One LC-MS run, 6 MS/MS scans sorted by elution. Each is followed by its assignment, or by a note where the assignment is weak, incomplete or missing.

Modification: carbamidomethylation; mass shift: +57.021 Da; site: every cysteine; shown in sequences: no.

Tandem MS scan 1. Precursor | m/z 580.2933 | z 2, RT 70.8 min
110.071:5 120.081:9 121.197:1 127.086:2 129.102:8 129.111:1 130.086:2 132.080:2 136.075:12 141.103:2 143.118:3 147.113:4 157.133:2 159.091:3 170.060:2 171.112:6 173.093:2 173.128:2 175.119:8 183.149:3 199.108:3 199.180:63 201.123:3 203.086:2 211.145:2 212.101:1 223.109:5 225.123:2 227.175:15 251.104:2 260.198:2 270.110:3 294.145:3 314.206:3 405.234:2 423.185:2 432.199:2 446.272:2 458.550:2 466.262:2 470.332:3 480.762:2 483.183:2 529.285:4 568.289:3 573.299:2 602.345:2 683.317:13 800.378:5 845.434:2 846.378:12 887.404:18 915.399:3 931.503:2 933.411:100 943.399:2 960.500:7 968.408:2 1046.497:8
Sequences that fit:
  LISYS(fo)YMVR, 0.90
Mods: formylation on S5 | Formula: C53H82N12O15S | Precursor mass error: -2.0 ppm | Intensity explained: 64%
Explained peaks: 933.411 y7+, 199.180 a2+, 227.175 b2+, 683.317 y5+, 136.075 Y immonium, 846.378 y6+, 1046.497 y8+, 175.119 y1+, 223.109 SY-CO internal, 568.289 y4+, 314.206 b3+, 201.123 IS internal, 915.399 y7-H2O+, 173.128 IS-CO internal, 251.104 SY internal

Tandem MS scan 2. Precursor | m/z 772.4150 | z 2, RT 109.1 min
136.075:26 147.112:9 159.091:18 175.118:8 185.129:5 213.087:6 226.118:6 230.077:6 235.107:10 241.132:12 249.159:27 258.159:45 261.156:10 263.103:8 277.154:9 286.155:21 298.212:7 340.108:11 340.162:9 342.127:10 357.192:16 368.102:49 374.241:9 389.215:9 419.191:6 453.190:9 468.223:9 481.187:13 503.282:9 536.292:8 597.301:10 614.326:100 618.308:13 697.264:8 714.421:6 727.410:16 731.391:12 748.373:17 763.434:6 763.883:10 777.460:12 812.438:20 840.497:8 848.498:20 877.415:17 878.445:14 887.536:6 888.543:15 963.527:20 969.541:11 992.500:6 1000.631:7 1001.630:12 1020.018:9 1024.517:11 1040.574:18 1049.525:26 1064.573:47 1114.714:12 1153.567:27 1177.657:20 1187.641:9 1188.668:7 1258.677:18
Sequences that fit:
  WVAFAEIIPQNQK, 0.99
Mods: none | Formula: C73H110N18O19 | Precursor mass error: -2.6 ppm | Intensity explained: 34%
Explained peaks: 614.326 y5+, 258.159 a2+, 286.155 b2+, 159.091 W immonium, 1258.677 y11+, 1040.574 y9+, 357.192 b3+, 727.410 y6+, 969.541 y8+, 597.301 y5-NH3+, 147.112 y1+, 468.223 PQNQ internal, 1187.641 y10+, 340.162 PQN internal, 389.215 y3+, 840.497 y7+, 419.191 AFAE internal

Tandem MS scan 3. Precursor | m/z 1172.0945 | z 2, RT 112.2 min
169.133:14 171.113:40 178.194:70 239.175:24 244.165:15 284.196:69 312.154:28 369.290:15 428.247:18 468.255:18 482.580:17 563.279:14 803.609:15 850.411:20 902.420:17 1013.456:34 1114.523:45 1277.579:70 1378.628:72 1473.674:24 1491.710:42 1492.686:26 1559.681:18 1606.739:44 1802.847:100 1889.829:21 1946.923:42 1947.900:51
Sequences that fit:
  VALIGSPVDLTYTYD(-h2o)HLGDSPK, 0.35
  VALIGSPVDLTYTYDHLGD(-h2o)SPK, 0.35
  VALIGSPVDLTYTYDHLGDS(-h2o)PK, 0.10
Explained peaks for the first candidate: 1802.847 y16+, 1378.628 y12+, 1277.579 y11+, 284.196 b3+, 1114.523 y10+, 1606.739 y14+, 1491.710 y13+, 1946.923 y18+, 171.113 b2+, 312.154 PVD internal, 850.411 y8+, 244.165 y2+

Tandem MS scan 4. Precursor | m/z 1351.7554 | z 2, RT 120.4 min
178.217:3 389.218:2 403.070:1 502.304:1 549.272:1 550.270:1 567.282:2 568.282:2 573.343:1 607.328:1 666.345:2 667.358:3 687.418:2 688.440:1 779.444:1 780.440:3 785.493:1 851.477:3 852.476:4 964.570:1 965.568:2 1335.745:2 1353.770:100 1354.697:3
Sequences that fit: not identified

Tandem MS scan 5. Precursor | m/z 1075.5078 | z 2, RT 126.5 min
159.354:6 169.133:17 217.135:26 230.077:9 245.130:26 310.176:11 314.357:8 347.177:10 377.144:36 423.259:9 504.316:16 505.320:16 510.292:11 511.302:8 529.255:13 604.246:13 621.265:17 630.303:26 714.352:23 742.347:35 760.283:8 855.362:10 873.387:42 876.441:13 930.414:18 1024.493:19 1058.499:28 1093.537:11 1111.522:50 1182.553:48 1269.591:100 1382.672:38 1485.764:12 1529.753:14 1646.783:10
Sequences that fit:
  LMFNDFLSASSD(-h2o)TQTSLYK, 0.40
  LMFNDFLSASSDT(-h2o)QTSLYK, 0.15
  LMFNDFLSASSDTQT(-h2o)SLYK, 0.15
  LMFNDFLSASS(-h2o)DTQTSLYK, 0.15
Explained peaks for the first candidate: 1269.591 y12+, 1111.522 y10+, 1182.553 y11+, 1382.672 y13+, 377.144 FND internal, 245.130 b2+, 217.135 a2+, 1024.493 y9+, 621.265 b5+, 1529.753 y14+, 604.246 b5-NH3+, 310.176 y2+, 510.292 y4+, 423.259 y3+, 230.077 ND internal

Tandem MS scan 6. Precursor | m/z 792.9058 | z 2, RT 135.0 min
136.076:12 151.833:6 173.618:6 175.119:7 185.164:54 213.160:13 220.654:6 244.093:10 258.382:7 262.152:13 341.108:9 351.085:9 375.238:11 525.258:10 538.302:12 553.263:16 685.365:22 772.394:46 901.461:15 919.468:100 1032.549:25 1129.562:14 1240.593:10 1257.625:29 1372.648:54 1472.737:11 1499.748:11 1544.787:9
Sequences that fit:
  LVDQN(-nh3)IFSFYLSR, 0.75
Explained peaks: 919.468 y7+, 1372.648 y11+, 185.164 a2+, 772.394 y6+, 1257.625 y10+, 1032.549 y8+, 685.365 y5+, 553.263 b5+, 901.461 y7-H2O+, 1129.562 y9+, 213.160 b2+, 262.152 y2+, 136.076 Y immonium, 538.302 y4+, 375.238 y3+, 1240.593 y10-NH3+, 244.093 DQ internal, 341.108 DQN(-nh3) internal, 175.119 y1+

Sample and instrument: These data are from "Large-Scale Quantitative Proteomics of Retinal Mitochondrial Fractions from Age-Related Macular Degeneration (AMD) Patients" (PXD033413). Species sampled: Homo sapiens. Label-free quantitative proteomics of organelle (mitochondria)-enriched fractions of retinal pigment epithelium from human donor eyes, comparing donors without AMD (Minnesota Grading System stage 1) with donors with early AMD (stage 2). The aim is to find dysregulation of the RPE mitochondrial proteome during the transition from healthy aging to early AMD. The sample: material: retinal pigment epithelium, organelle-enriched fraction; clinical group: no AMD (Minnesota Grading System stage 1). Protease used: trypsin. Measurements were performed with Orbitrap Fusion Lumos as the instrument.